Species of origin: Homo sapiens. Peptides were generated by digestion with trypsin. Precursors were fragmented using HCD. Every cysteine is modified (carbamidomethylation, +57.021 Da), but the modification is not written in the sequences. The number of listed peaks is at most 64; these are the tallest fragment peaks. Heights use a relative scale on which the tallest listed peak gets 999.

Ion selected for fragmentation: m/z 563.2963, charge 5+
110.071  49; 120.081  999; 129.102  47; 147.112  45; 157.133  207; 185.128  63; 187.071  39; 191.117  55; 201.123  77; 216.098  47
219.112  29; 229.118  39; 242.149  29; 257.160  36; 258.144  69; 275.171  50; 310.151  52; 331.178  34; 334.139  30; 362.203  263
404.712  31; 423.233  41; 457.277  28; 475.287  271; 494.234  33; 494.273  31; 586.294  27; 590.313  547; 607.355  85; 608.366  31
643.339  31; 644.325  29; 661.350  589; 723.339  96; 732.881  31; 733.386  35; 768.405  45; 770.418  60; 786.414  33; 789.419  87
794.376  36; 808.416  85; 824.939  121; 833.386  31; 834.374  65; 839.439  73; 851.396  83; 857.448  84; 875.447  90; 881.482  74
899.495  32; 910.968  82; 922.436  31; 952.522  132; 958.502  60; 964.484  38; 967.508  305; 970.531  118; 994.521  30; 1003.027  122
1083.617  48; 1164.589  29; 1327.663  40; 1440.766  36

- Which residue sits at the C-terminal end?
  K = lysine.

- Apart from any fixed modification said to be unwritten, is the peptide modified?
  No, nothing to report.

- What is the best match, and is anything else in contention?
  ALTAHLYSLLQTQHALGDAFADLSQK
Probability correct: 0.99
Runners-up: n/a

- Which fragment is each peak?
  110.071: imm H; 120.081: imm F; 129.102: y1-H2O; 147.112: y1; 157.133: a2; 185.128: b2; 187.071: int DA; 191.117: int AF-CO; 201.123: int SL; 216.098: int SQ; 219.112: int AF; 229.118: int DL; 242.149: int LQ; 257.160: y2-H2O; 258.144: y2-NH3; 275.171: y2; 310.151: int TAH; 331.178: y6(2+); 334.139: int DAF; 362.203: y3; 404.712: y7(2+); 423.233: int LTAH; 457.277: y4-H2O; 475.287: y4; 494.273: b5; 590.313: y5; 607.355: b6; 643.339: y6-H2O; 644.325: y6-NH3; 661.350: y6; 770.418: b7; 789.419: b14(2+); 808.416: y7; 824.939: b15(2+); 839.439: b8-H2O; 857.448: b8; 881.482: b16(2+); 952.522: b9-H2O; 958.502: b18-H2O(2+); 967.508: b18(2+); 970.531: b9; 994.521: b19-NH3(2+); 1003.027: b19(2+); 1083.617: b10; 1164.589: y11

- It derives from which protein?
  Arfaptin-2 (ARFIP2, P53365), residues 149 to 174.